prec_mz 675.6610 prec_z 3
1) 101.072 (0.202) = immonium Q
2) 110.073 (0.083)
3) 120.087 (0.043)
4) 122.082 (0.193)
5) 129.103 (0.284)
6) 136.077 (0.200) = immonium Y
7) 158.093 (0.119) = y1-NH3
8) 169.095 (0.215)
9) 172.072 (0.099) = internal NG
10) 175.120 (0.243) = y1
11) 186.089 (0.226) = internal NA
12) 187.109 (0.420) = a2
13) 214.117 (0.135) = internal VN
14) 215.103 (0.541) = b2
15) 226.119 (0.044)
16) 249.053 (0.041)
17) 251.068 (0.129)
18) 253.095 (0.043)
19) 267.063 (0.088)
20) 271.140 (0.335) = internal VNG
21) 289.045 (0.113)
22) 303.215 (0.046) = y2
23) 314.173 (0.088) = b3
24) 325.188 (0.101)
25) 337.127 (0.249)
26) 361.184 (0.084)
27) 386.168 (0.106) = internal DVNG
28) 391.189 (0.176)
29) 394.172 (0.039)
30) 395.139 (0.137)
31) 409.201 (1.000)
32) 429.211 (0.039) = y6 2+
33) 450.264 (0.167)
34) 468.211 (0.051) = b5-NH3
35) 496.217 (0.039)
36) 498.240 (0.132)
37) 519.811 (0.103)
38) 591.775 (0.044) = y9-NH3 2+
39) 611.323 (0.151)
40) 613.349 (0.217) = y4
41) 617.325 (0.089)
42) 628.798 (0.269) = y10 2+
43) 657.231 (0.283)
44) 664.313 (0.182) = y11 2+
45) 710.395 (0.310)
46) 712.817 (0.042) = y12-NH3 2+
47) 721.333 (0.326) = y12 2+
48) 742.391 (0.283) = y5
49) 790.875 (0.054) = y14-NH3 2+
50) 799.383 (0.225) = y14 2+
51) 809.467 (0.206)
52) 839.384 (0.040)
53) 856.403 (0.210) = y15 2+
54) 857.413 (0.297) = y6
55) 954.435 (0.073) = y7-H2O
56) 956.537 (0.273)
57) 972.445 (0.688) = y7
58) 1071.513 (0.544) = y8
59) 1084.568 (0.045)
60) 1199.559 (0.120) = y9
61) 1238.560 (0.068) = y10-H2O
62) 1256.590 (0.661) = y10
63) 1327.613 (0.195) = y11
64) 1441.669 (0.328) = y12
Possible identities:
- VDVNGVNAGQVDDEYFKR (0.99)
Mods: none | Calculated monoisotopic mass: 2023.9599 Da | Matched intensity: 61% | Bond coverage: 14 of 17 | Measured neutral mass: 2023.961 Da | Order not fixed by the main ion series: V1-D2, G5-V6, Y15-F16

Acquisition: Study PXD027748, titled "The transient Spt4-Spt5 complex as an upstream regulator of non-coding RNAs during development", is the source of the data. The biological material was derived from Paramecium tetraurelia. Sample conditions: material: whole-cell extract; time: beginning of sexual cycle (meiosis); medium: WGP medium, then starved; extract: anti-FLAG immunoprecipitate. Protease used: trypsin. Tandem mass spectra were obtained on Q Exactive.